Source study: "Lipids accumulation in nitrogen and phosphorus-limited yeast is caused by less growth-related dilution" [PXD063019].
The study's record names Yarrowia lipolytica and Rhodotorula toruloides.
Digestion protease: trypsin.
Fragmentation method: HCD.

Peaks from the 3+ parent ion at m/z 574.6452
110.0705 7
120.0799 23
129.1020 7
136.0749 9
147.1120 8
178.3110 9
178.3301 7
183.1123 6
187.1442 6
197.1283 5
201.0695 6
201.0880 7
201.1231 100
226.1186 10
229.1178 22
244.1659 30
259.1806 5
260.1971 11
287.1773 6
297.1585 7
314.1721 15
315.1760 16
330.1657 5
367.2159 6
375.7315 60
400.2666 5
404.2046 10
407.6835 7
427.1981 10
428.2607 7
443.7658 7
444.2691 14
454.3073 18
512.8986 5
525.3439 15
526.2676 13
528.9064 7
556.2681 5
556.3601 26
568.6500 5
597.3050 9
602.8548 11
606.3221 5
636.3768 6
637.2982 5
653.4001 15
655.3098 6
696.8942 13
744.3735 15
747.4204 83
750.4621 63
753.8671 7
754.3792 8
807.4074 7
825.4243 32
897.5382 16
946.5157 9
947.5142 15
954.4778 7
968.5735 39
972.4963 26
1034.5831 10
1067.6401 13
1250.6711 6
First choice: DLTSTHVAFPQAPLPK
Probability: 99%
Modified residues: none | Molecular formula: C79H124N20O23 | Monoisotopic mass: 1720.9148 Da | Precursor error: -0.6 ppm | Explained intensity: 72% | Bond coverage: 12 of 15 | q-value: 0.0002
Marked peaks:
201.12  a2
747.42  y14^2
750.46  y7
375.73  y7^2
968.57  y9
825.42  b8
244.17  y2
972.50  b9
120.08  imm. F
229.12  b2
454.31  y4
897.54  y8
653.40  y6
525.34  y5
696.89  y13^2
1067.64  y10
526.27  b10-H2O^2
602.85  y11^2
427.20  internal TSTH
404.20  b8-H2O^2
226.12  internal PQ
147.11  y1
754.38  b7
110.07  imm. H
297.16  internal PQA
954.48  b9-H2O
129.10  y1-H2O
807.41  b8-H2O
655.31  b6
367.22  y7-NH3^2
636.38  y6-NH3
637.30  b6-H2O
568.65  precursor-H2O^3
330.17  b3